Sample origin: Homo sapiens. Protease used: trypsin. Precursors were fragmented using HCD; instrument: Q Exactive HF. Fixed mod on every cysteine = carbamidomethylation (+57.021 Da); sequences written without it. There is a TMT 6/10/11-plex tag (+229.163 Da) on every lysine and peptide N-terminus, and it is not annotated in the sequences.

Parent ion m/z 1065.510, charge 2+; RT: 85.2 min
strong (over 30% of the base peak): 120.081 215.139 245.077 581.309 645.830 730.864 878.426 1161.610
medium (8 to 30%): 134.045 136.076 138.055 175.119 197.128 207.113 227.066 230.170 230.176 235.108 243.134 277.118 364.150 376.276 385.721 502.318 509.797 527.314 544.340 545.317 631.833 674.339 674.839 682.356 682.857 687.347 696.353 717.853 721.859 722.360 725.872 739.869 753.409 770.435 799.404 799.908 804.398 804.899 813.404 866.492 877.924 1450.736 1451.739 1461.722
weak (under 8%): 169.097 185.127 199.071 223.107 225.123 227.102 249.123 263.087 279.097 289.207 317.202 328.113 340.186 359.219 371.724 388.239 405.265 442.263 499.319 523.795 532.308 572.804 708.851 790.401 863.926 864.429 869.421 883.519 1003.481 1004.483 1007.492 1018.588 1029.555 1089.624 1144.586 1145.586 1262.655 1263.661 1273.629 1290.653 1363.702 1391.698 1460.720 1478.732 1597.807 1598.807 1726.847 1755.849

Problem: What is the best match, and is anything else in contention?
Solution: SARPELYDETSFELED
Conf.: very strong, 99%
Other possibilities: nothing close

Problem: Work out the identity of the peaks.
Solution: y1 = 134.05 | y2 = 263.09 | b1 = 317.20 | b2 = 388.24 | b3 = 544.34 | b5 = 770.44 | b6 = 883.52 | b8 = 1161.61 | b8(2+) = 581.31 | b9 = 1290.65 | b9(2+) = 645.83 | b10 = 1391.70 | b10(2+) = 696.35 | b11 = 1478.73 | b11(2+) = 739.87 | b12(2+) = 813.40 | b13(2+) = 877.92 | y2-18 = 245.08 | b3-17 = 527.31 | b5-17 = 753.41 | b6-17 = 866.49 | b7-17 = 1029.56 | b8-17 = 1144.59 | b9-17 = 1273.63 | b10-18(2+) = 687.35 | b11-18 = 1460.72 | b11-18(2+) = 730.86 | b12-18(2+) = 804.40 | a1 = 289.21 | a9 = 1262.66 | a10 = 1363.70 | a11 = 1450.74 | int SF-28 = 207.11 | int EL-28 = 215.14 | int EL-18 = 225.12 | int PE = 227.10 | int SF = 235.11 | int EL = 243.13 | int FE-28 = 249.12 | int FE = 277.12 | int YD = 279.10 | int PEL = 340.19 | int SFE = 364.15 | imm F = 120.08 | imm Y = 136.08 | cleaved tag = 230.17 | b12-18(2+) isotope = 804.90 | b8-17 isotope = 1145.59 | a9 isotope = 1263.66 | a11 isotope = 1451.74 | b11-18 isotope = 1461.72

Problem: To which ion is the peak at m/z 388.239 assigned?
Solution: The ion at m/z 388.239 is b2, corresponding to the first 2 residues (SA), charge 1+.

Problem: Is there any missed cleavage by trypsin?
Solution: No missed cleavages.

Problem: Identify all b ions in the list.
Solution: b1, b2, b3, b5, b6, b8, b9, b10, b11, b12 and b13.